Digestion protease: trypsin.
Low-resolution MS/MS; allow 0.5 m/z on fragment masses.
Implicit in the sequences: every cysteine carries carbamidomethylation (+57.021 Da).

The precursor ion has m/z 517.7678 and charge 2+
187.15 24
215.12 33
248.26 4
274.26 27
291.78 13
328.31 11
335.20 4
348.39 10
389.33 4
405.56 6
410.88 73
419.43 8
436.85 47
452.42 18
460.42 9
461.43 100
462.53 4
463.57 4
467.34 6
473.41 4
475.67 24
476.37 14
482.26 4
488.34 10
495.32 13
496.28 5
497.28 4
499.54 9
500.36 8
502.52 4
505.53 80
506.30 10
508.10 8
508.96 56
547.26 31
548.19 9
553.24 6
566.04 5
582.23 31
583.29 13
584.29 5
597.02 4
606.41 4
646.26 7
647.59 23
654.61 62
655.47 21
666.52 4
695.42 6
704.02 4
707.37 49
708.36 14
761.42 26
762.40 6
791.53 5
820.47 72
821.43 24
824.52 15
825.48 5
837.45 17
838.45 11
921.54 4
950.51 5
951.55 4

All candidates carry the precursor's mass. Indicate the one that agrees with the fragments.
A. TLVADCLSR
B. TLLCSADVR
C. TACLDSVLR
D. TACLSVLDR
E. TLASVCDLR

Result: B, TLLCSADVR.

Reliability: 0.99
Fragment matches:
* 410.88 = y7 2+
* 820.47 = y7
* 508.96 = p-H2O 2+
* 707.37 = y6
* 215.12 = b2
* 547.26 = y5
* 274.26 = y2
* 761.42 = b7
* 821.43 = y7 isotope
* 187.15 = a2
* 708.36 = y6 isotope
* 328.31 = b3
* 488.34 = b4
* 548.19 = y5 isotope
* 460.42 = y4
* 646.26 = b6
* 467.34 = y8 2+
* 762.40 = b7 isotope
* 389.33 = y3